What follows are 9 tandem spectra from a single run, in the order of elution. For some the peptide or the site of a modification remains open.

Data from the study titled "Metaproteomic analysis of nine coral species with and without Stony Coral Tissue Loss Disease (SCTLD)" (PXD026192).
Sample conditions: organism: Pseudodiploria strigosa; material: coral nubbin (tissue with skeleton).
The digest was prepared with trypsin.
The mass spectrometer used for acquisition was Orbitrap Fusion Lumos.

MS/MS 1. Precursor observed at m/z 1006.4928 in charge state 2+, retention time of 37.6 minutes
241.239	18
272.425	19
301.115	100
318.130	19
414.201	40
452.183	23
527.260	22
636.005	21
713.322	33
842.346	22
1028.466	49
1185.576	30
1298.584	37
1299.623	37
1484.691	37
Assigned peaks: {"527.260": "y4", "713.322": "y6", "1028.466": "y9", "1298.584": "y12", "1484.691": "y14", "301.115": "b3", "414.201": "b4"}
Proposed sequence: GDQLLSVNGVSVEGENHEK picked at isotope +1, probability 0.90

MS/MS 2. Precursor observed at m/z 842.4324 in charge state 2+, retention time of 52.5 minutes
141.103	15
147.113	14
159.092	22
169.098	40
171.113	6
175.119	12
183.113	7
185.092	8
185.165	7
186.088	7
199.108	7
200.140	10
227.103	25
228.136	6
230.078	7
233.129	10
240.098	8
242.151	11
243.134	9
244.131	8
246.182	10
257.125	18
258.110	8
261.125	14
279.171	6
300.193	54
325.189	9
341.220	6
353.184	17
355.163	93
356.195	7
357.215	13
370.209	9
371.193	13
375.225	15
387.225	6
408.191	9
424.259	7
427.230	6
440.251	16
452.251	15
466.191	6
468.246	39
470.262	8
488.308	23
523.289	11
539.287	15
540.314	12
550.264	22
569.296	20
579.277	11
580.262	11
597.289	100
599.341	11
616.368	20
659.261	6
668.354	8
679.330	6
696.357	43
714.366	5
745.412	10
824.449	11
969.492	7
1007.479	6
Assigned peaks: {"300.193": "y3", "387.225": "y4", "186.088": "b2", "257.125": "b3", "370.209": "b4", "540.314": "b6", "969.492": "b11", "240.098": "b3-NH3", "353.184": "b4-NH3", "452.251": "b5-NH3", "523.289": "b6-NH3"}
Proposed sequence: QGAIVAVTGDGVNDSPAL, probability 0.90

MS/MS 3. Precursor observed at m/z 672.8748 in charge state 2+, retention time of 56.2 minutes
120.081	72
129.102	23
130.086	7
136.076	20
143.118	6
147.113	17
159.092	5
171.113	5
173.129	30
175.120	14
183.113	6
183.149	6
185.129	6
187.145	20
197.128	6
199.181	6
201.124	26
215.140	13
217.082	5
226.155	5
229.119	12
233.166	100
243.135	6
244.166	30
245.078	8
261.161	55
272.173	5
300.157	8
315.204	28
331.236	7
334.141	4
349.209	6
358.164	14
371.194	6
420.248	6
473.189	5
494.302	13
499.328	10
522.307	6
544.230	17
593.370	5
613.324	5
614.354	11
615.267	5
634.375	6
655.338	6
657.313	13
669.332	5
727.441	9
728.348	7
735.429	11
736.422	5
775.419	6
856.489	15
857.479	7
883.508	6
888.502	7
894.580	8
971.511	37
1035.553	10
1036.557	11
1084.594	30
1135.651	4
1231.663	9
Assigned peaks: {"147.113": "y1", "244.166": "y2", "315.204": "y3", "499.328": "y5", "614.354": "y6", "727.441": "y7", "856.489": "y8", "971.511": "y9", "1084.594": "y10", "1231.663": "y11", "261.161": "b2", "129.102": "y1-H2O", "130.086": "y1-NH3", "226.155": "y2-H2O", "233.166": "a2", "185.129": "AI internal", "201.124": "ID-CO internal", "215.140": "EI-CO internal", "217.082": "DE-CO internal", "229.119": "ID internal", "243.135": "EI internal", "245.078": "DE internal", "300.157": "IDA internal", "358.164": "IDE internal", "371.194": "DAIA internal", "473.189": "DEID internal", "120.081": "imm F"}
Proposed sequence: IFIDEIDAIAPK, probability 0.45; or IFIDELDAIAPK, probability 0.25; or LFIDEIDAIAPK, probability 0.25
The sequence fits with Ile and with Leu.

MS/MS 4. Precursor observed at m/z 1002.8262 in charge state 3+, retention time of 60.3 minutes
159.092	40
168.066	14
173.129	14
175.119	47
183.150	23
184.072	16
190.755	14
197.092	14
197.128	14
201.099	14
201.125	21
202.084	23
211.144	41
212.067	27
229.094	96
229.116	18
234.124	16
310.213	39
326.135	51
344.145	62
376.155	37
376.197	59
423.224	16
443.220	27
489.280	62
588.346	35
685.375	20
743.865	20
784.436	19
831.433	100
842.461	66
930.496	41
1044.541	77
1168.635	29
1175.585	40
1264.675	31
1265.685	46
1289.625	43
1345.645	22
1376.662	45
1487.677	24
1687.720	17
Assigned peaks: {"175.119": "y1", "376.197": "y3", "489.280": "y4", "588.346": "y5", "831.433": "y7", "930.496": "y8", "1044.541": "y9", "1175.585": "y10", "1289.625": "y11", "1376.662": "y12", "743.865": "y13-H2O++", "212.067": "b2-H2O", "202.084": "a2", "173.129": "IS-CO internal", "183.150": "PL-CO internal", "201.125": "IS internal", "211.144": "PL internal", "310.213": "PLV internal", "159.092": "imm W"}
Proposed sequence: DNFPLVVWQTGSGTQSNMNVNEVISNR, probability 0.90

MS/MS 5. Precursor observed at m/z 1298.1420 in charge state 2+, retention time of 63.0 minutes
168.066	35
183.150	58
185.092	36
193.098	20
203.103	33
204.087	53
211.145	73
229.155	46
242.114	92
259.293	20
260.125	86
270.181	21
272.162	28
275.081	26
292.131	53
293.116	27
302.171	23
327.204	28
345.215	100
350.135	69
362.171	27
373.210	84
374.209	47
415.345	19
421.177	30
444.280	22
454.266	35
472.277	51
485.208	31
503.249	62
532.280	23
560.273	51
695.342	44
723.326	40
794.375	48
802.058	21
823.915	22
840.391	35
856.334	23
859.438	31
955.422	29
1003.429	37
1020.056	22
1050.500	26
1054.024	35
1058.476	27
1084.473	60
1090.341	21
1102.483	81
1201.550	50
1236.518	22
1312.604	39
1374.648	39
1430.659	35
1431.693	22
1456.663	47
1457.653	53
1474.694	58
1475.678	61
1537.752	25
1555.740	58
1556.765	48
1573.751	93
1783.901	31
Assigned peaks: {"229.155": "y2", "859.438": "y16++", "203.103": "b2", "260.125": "b3", "373.210": "b4", "472.277": "b5", "1474.694": "b15", "1573.751": "b16", "1783.901": "b18", "211.145": "y2-H2O", "794.375": "y7-H2O", "185.092": "b2-H2O", "242.114": "b3-H2O", "454.266": "b5-H2O", "1456.663": "b15-H2O", "1555.740": "b16-H2O", "345.215": "a4", "444.280": "a5", "270.181": "GIV internal", "272.162": "TGI internal", "292.131": "GYA internal", "350.135": "FDS internal", "362.171": "VFD internal", "374.209": "PIY internal", "503.249": "PIYE internal", "560.273": "PIYEG internal"}
Proposed sequence: TTGIVFDSGDGVSHTVPIYEGYALP, probability 0.90

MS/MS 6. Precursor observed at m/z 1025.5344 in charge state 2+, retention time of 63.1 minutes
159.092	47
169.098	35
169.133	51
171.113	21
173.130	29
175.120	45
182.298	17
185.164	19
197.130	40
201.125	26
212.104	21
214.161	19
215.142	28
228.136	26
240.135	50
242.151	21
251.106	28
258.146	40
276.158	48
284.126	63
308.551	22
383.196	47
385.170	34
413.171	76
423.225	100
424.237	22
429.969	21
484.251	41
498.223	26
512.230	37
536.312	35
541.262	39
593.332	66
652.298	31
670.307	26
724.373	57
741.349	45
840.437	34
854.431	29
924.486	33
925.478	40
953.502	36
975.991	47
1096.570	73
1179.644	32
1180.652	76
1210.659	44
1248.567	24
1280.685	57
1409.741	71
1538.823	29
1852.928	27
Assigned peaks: {"276.158": "y2", "423.225": "y3", "536.312": "y4", "593.332": "y5", "724.373": "y6", "924.486": "y8", "1096.570": "y10", "1280.685": "y12", "1409.741": "y13", "1852.928": "y17", "197.130": "b2", "383.196": "b4", "512.230": "b5", "953.502": "b9", "258.146": "y2-H2O", "169.133": "a2", "284.126": "PAD internal", "413.171": "PADE internal", "541.262": "PADEK internal", "670.307": "PADEKE internal"}
Proposed sequence: VPADEKEALATSLMGIFEK picked at isotope +1, probability 0.99

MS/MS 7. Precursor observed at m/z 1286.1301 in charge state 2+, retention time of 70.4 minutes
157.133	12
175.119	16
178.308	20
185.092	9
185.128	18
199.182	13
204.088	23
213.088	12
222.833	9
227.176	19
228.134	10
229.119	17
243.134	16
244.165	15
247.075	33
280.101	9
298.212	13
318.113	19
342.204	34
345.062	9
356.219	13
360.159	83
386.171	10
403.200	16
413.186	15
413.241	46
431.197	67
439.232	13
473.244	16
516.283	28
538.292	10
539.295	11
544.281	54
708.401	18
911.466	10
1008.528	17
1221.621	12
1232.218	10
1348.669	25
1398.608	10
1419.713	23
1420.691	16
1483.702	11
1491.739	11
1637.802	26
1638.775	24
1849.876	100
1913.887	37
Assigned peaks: {"175.119": "y1", "439.232": "y3", "708.401": "y6", "1008.528": "y8", "1483.702": "y13", "1913.887": "y17", "247.075": "b2", "360.159": "b3", "473.244": "b4", "544.281": "b5", "1348.669": "y12-CH4SO", "1419.713": "y13-CH4SO", "1637.802": "y15-CH4SO", "516.283": "a5", "298.212": "LIA internal", "342.204": "DLI internal", "413.241": "DLIA internal", "431.197": "PDFA internal"}
Proposed sequence: MDLIAIPDFAAGAM[Oxidation]ENWGLVTYR picked at isotope +1, probability 0.99

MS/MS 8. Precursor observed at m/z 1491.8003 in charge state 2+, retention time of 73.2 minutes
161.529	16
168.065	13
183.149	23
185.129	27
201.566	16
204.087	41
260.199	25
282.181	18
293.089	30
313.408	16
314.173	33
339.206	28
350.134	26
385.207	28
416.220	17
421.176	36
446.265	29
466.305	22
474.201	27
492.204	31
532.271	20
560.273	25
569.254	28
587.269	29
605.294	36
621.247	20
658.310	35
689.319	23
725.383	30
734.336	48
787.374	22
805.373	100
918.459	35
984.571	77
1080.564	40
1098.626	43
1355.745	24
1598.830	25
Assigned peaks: {"260.199": "y2", "446.265": "y4", "984.571": "y9", "1098.626": "y10", "1355.745": "y13", "1598.830": "y15", "421.176": "b4", "492.204": "b5", "605.294": "b6", "734.336": "b7", "805.373": "b8", "918.459": "b9", "474.201": "b5-H2O", "787.374": "b8-H2O", "185.129": "AL internal", "282.181": "AIP internal", "314.173": "ALE internal", "339.206": "PIQ internal", "350.134": "FSD internal", "385.207": "ALEA internal", "466.305": "PLALA internal"}
Proposed sequence: AFSDALEAIPLALAENSGLNPIQTVADIK picked at isotope +1, probability 0.90

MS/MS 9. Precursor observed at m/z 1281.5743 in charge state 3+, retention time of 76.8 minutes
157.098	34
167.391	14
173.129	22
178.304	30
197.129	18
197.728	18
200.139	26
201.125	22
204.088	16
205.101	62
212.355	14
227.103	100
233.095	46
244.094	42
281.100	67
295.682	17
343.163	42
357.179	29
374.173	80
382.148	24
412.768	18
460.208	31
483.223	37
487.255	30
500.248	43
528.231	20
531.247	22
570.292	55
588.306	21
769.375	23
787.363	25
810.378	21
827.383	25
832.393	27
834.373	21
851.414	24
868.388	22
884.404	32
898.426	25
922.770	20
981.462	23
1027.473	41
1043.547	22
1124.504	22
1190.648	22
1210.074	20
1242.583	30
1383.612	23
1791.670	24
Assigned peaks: {"281.100": "y2", "382.148": "y3", "868.388": "y7", "201.125": "b2", "500.248": "b5", "827.383": "b8", "898.426": "b9", "1027.473": "b10", "483.223": "b5-NH3", "810.378": "b8-NH3", "173.129": "a2", "244.094": "ADG internal", "343.163": "NEV internal", "357.179": "LQD internal", "374.173": "FPE internal", "487.255": "PEFL internal", "528.231": "PTEAE internal", "588.306": "PEFLT internal"}
Proposed sequence: SLGQNPTEAELQDMINEVDADGNGTIDFPEFLTMM, probability 0.90